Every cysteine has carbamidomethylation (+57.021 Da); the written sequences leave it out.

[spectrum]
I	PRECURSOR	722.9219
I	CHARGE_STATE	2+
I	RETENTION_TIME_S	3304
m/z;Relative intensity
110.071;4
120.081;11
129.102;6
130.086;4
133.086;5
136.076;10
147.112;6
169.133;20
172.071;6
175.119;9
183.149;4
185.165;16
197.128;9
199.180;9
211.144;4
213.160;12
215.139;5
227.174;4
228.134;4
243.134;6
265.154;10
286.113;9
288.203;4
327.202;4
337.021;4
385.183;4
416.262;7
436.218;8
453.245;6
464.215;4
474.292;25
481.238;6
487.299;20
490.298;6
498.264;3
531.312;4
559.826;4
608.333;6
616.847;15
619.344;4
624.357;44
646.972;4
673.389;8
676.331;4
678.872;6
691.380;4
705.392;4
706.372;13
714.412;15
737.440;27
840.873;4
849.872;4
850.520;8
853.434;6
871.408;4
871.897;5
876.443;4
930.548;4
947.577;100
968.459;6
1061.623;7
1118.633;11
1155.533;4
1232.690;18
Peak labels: 110.071 H immonium; 172.071 int. NG; 175.119 y1+; 183.149 int. PL-CO; 185.165 a2+; 199.180 int. LL-CO; 211.144 int. PL; 213.160 b2+; 227.174 int. LL; 228.134 int. LN; 286.113 int. NGN; 288.203 y2+; 327.202 b3+; 416.262 y3+; 474.292 y8++; 481.238 b5-NH3+; 487.299 y4+; 498.264 b5+; 531.312 y9++; 559.826 y10++; 608.333 y11-NH3++; 616.847 y11++; 624.357 y5+; 673.389 y12++; 691.380 b7-NH3+; 714.412 parent-NH3++; 737.440 y6+; 850.520 y7+; 930.548 y8-NH3+; 947.577 y8+; 1061.623 y9+; 1118.633 y10+; 1232.690 y11+
Best hit: VLNGNPLLHAQLR (confident)
Mods: none | Explained intensity: 69% | Species: Homo sapiens | Residues the ladder does not order: none

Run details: This one is from Homo sapiens. Fragmentation was carried out by HCD.